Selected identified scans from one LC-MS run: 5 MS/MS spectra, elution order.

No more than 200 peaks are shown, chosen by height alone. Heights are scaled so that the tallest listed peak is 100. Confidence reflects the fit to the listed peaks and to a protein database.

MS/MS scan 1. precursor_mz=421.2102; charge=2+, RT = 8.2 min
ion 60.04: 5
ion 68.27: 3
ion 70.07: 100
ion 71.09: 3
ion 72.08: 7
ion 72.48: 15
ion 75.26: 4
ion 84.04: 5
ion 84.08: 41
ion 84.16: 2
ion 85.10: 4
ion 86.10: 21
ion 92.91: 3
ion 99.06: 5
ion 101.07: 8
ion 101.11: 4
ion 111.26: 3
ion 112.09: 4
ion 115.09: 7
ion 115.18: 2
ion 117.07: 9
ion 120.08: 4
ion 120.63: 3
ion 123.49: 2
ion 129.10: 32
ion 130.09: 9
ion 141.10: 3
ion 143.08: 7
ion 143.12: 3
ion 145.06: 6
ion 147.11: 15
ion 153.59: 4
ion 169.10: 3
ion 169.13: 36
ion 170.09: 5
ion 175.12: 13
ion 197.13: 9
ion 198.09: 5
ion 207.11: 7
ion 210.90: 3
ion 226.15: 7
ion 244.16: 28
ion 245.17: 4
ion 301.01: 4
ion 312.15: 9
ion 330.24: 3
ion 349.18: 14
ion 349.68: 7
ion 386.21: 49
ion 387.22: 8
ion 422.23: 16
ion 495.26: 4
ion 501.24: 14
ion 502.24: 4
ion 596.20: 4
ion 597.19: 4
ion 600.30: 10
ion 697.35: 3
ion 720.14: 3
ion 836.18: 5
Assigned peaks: y1 175.12; y3 386.21; y4 501.24; y5 600.30; y6 697.35; y6++ 349.18; b2 145.06; a2 117.07; int(PVD) 312.15; S immonium 60.04; P immonium 70.07; V immonium 72.08; R-NH3 immonium 112.09; y6++ iso1 349.68; y3 iso1 387.22; y4 iso1 502.24
Likeliest peptide: GSPVDPNR, 98%
Order not fixed by the main ion series: G1-S2, P6-N7

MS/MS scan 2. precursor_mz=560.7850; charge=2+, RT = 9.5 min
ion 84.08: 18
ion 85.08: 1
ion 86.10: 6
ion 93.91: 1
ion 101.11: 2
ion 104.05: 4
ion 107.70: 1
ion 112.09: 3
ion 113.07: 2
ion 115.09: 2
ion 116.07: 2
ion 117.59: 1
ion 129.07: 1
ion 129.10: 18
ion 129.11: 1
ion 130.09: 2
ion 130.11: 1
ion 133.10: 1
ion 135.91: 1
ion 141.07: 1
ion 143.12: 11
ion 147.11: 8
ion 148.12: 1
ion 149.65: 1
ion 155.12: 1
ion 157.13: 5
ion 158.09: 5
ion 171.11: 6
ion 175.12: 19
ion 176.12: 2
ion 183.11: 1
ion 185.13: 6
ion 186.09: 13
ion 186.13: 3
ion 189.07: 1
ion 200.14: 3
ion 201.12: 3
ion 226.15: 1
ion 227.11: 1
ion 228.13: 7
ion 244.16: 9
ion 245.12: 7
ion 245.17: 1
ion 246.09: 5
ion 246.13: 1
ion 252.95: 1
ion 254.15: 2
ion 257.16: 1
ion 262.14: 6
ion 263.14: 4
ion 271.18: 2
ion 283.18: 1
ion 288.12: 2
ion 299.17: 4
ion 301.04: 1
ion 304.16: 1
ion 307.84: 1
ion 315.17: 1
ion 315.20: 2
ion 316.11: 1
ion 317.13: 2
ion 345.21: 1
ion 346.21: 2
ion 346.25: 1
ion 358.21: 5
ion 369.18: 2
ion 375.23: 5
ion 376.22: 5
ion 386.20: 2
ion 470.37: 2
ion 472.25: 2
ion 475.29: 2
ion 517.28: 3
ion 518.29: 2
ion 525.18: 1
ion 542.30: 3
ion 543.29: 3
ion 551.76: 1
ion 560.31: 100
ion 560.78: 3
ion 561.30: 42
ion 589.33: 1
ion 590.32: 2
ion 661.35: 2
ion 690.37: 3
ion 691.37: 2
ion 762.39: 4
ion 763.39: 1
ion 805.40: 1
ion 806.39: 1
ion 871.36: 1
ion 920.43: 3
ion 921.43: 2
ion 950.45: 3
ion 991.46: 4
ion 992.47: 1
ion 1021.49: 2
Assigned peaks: y1 147.11; y3 346.25; y4 475.29; y5 590.32; y6 661.35; y7 762.39; y9 950.45; y10 1021.49; b2 171.11; b3 228.13; y1-H2O 129.10; y1-NH3 130.09; a2 143.12; a3 200.14; int(TAD) 288.12; int(ADE) 316.11; K-NH3 immonium 84.08; K immonium 101.11; M immonium 104.05; K-NH3 immonium iso1 85.08; y1-H2O iso1 130.11; y1 iso1 148.12; y7 iso1 763.39
Likeliest peptide: VAGMTADEAKK, 99%
Order not fixed by the main ion series: A9-K10

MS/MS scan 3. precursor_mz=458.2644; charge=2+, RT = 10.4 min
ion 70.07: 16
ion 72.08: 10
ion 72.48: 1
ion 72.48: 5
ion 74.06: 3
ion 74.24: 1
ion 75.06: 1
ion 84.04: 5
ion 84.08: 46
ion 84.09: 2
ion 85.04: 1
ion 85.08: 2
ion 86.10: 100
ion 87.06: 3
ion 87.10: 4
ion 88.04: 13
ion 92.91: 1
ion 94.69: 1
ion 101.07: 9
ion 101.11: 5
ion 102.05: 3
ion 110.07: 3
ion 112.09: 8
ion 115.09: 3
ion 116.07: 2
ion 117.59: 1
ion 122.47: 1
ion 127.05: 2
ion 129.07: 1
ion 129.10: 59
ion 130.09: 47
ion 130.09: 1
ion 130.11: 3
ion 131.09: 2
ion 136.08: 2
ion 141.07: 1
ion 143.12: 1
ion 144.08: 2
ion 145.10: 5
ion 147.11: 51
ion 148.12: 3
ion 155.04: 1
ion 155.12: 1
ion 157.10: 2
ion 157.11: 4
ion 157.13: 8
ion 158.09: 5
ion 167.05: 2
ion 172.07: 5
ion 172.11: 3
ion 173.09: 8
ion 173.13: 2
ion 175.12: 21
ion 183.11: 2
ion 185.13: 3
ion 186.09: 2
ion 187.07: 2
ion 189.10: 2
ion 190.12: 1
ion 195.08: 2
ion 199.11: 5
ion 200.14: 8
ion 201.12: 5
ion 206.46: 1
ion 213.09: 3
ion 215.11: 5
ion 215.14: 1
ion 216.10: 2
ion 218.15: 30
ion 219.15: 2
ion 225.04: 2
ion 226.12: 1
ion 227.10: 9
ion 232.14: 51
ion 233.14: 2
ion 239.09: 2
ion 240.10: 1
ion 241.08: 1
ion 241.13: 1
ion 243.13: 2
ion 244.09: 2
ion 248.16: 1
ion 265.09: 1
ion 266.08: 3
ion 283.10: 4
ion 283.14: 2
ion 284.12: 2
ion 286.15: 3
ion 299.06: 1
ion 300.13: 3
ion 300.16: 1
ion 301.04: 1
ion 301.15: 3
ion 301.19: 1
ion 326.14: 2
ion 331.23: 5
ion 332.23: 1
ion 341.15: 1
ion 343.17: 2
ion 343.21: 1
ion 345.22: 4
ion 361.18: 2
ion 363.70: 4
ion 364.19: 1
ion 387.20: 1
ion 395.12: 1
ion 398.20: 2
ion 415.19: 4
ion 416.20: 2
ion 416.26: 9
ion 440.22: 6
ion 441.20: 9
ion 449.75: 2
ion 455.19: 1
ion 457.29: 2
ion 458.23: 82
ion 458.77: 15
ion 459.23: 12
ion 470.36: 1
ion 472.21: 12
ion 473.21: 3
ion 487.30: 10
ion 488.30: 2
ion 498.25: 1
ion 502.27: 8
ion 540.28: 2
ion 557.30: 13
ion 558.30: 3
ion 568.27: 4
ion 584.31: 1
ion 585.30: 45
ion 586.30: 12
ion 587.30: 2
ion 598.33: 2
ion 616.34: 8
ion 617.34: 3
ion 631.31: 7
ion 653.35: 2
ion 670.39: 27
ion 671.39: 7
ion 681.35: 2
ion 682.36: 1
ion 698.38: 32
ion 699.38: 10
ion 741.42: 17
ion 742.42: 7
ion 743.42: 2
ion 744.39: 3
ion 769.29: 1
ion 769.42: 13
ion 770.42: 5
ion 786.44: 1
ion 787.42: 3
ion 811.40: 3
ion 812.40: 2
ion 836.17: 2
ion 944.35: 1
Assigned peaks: y1 147.11; y2 218.15; y3 331.23; b2 286.15; b3 415.19; b4 472.21; b5 585.30; b6 698.38; b7 769.42; y1-H2O 129.10; y1-NH3 130.09; y2-H2O 200.14; y2-NH3 201.12; b4-NH3 455.19; b5-NH3 568.27; b6-NH3 681.35; a3 387.20; a5 557.30; a6 670.39; a7 741.42; p-NH3++ 449.75; int(LA-CO) 157.13; int(LA) 185.13; int(EG) 187.07; E-H2O immonium 84.04; K-NH3 immonium 84.08; L/I immonium 86.10; K immonium 101.11; E immonium 102.05; R-NH3 immonium 112.09; K-NH3 immonium iso1 85.08; L/I immonium iso1 87.10; y1-H2O iso1 130.11; y1-NH3 iso1 131.09; y1 iso1 148.12; y2 iso1 219.15; b4 iso1 473.21; a5 iso1 558.30; b5 iso1 586.30; b5 iso2 587.30; a6 iso1 671.39; b6 iso1 699.38; a7 iso1 742.42; a7 iso2 743.42; b7 iso1 770.42
Likeliest peptide: REEGLLAK, 99%
Order not fixed by the main ion series: R1-E2
Likely also present: NGQEAALGR/2 at m/z 458.23, with b2 172.07; y1 175.12; y2 232.14; b3 300.13; y3 345.22; y4 416.26; y5 487.30; y6 616.34; y7 744.39

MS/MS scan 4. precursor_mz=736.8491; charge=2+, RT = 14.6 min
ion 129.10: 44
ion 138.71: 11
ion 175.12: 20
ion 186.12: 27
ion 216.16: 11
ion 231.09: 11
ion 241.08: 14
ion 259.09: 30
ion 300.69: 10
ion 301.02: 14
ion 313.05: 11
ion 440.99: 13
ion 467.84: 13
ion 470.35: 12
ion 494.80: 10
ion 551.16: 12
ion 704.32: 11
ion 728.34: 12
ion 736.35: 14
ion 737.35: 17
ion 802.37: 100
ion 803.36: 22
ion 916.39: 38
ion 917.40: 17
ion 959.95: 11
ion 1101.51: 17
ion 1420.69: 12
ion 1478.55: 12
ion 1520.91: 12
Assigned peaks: y1 175.12; y7 802.37; y8 916.39; y10 1101.51; b2 259.09; b2-H2O 241.08; a2 231.09; p-NH3++ 728.34; int(GK) 186.12; y8 iso1 917.40
Likeliest peptide: EELGKNPNTDAER, 90%
Order not fixed by the main ion series: G4-K5, P7-E12

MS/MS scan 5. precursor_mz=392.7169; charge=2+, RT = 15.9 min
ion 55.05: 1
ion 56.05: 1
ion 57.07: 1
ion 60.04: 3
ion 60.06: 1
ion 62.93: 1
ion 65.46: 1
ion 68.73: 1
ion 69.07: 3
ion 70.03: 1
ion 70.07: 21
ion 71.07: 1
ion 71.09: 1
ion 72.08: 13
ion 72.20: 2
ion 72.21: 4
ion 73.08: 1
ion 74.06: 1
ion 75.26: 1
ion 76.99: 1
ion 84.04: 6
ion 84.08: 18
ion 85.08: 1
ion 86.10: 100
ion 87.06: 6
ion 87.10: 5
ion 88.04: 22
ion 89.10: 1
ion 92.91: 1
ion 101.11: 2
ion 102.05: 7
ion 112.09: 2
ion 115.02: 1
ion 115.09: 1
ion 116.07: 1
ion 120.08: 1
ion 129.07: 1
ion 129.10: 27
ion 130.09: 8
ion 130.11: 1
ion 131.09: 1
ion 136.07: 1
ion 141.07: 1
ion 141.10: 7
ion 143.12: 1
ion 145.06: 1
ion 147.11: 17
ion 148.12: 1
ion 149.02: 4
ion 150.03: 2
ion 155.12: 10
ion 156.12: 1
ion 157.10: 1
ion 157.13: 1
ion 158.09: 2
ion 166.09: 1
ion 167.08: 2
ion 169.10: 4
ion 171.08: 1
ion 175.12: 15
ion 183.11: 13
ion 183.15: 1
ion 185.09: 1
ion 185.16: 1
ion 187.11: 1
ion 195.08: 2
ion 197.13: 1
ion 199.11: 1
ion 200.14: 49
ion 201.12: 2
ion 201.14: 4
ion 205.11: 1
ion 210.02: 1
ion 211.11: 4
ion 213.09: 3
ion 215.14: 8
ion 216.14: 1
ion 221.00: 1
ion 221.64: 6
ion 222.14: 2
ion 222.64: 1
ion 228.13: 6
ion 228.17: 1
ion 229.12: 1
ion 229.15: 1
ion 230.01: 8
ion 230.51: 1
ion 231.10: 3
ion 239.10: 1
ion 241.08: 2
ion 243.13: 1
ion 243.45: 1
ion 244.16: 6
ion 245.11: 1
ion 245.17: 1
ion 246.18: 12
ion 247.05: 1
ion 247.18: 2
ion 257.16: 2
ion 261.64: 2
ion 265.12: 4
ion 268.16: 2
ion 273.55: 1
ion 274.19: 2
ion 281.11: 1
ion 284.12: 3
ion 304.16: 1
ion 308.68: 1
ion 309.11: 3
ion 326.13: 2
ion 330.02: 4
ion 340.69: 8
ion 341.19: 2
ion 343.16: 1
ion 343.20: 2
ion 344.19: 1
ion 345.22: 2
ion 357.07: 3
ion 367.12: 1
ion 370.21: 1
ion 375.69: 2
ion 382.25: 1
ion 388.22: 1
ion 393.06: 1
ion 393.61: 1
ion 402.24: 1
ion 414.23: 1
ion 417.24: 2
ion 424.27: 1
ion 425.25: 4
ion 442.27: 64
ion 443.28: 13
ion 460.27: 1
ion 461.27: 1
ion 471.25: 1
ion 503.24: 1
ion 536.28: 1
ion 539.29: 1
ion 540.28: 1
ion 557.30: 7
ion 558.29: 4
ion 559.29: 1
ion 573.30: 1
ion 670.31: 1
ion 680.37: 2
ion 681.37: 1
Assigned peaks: y1 175.12; y2 274.19; y3 345.22; y4 442.27; y4++ 221.64; y5 557.30; b2 228.13; b3 343.16; y1-NH3 158.09; y2-NH3 257.16; y4-H2O 424.27; y4-NH3 425.25; y5-H2O 539.29; b2-NH3 211.11; b3-NH3 326.13; a1 87.06; a2 200.14; int(PA-CO) 141.10; int(PA) 169.10; int(DP-CO) 185.09; int(ID-CO) 201.12; int(DP) 213.09; int(ID) 229.12; int(PAV) 268.16; int(DPA) 284.12; P immonium 70.07; V immonium 72.08; L/I immonium 86.10; D immonium 88.04; R-NH3 immonium 112.09; P immonium iso1 71.07; V immonium iso1 73.08; L/I immonium iso1 87.10; a2 iso1 201.14; y4++ iso1 222.14; y4++ iso2 222.64; y4 iso1 443.28
Likeliest peptide: NIDPAVR, 95%
Order not fixed by the main ion series: N1-I2

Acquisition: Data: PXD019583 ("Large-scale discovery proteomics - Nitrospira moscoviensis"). Biological source: Nitrospira moscoviensis. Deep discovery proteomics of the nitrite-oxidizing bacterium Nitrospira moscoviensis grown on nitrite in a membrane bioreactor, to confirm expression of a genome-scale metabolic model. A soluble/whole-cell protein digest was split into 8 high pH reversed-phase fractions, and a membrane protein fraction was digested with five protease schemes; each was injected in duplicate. Soluble proteins: bead/sonication lysis, TCA precipitation, urea, DTT/IAM, trypsin, high pH RP fractionation (8 fractions). Membranes: French press, ultracentrifugation, DDM solubilisation, LysC/trypsin/chymotrypsin digests, Oasis HLB. Nano-LC DDA on Q Exactive Plus, duplicate injections. Conditions of this sample: run type: fraction series; strain: M-1; genome: NZ_CP011801.1; material: cells; medium: NOB mineral salts medium with nitrite; setting: membrane bioreactor, steady state; extract: soluble protein fraction, high pH reversed-phase fractionated; fraction: high pH fraction 1. The proteins had been digested by trypsin.